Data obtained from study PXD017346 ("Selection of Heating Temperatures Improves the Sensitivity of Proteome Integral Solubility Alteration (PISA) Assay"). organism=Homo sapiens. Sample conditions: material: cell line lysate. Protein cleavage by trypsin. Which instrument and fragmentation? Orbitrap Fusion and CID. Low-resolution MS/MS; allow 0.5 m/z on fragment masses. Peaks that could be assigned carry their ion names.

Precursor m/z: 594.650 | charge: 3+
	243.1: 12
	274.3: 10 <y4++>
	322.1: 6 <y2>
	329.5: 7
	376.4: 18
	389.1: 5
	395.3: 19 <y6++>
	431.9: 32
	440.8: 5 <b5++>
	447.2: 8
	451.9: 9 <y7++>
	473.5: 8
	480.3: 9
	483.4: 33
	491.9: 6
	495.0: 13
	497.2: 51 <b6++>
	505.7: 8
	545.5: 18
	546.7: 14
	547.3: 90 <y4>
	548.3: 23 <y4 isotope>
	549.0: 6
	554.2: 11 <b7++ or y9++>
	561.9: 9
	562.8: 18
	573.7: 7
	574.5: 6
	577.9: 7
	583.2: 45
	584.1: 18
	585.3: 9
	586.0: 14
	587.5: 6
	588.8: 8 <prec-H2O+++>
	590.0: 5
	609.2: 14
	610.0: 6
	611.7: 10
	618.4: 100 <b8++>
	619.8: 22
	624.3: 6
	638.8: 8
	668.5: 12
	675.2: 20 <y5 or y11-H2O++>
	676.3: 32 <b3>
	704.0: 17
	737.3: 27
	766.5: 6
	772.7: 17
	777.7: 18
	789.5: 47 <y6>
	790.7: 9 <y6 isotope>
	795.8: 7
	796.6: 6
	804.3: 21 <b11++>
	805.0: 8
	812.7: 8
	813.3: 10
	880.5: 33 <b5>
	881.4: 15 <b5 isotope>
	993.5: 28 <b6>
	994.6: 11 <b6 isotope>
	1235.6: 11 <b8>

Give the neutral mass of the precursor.
Result 1780.928 Da; calc: (m/z − 1.00728) × 3.

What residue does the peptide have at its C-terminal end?
It is arginine (R).

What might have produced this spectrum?
(+229.16)-WFLTCINQPQFR
Match probability: 0.99
Other possibilities: none close

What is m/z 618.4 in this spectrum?
The ion at m/z 618.4 is b8++, corresponding to the first 8 residues (WFLTCINQ), charge 2+.

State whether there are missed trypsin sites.
No missed cleavages.

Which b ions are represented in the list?
b3, b5, b6, b8 and b11.

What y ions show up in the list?
y2, y4, y6 and y7.